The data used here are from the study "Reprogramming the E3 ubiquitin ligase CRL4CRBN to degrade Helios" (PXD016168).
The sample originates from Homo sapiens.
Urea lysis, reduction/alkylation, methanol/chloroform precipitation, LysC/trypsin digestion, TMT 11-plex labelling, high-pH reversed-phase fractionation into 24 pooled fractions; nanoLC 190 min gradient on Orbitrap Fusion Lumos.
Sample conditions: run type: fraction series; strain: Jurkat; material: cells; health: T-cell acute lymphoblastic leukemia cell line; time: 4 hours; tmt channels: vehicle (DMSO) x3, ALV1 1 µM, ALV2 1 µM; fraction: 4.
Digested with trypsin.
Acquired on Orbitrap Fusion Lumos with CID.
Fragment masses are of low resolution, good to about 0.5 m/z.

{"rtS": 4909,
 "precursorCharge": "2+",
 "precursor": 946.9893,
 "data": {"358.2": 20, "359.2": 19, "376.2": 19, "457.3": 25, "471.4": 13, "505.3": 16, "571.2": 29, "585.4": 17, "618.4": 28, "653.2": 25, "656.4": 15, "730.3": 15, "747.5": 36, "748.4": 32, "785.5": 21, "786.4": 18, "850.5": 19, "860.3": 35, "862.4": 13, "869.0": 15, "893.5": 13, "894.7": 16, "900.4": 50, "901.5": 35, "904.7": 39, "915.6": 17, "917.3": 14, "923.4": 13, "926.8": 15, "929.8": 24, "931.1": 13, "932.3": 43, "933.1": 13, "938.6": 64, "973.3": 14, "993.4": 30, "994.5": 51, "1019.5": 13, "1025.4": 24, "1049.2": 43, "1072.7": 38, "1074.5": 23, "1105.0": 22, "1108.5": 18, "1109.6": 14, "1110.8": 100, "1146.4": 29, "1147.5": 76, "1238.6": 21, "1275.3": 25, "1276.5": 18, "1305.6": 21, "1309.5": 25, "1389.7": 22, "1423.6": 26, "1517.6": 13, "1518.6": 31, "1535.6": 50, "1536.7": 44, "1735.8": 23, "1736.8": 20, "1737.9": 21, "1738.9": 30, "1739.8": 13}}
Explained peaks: y1 (376.2) | y2 (505.3) | y3 (618.4) | y4 (747.5) | y5 (862.4) | y6 (993.4) | y7 (1108.5) | y11 (1535.6) | b1 (358.2) | b2 (471.4) | b3 (585.4) | b4 (656.4) | b5 (785.5) | b6 (900.4) | b8 (1146.4) | b11 (1517.6) | y4-NH3 (730.3) | b6 isotope (901.5) | y7 isotope (1109.6) | y11 isotope (1536.7)
Best hit: (+229.16)-QLNAEDMDEIEK(+229.16) [near certain]
Chemical formula: C74[13C]8H135N17[15N]2O29S; Theoretical neutral mass: 1891.9603 Da; Precursor mass error: +2.0 ppm; Bond coverage: 11 of 11; Source protein: ATP-dependent RNA helicase DDX25 (DDX25, Q9UHL0); Stretches of unproven order: none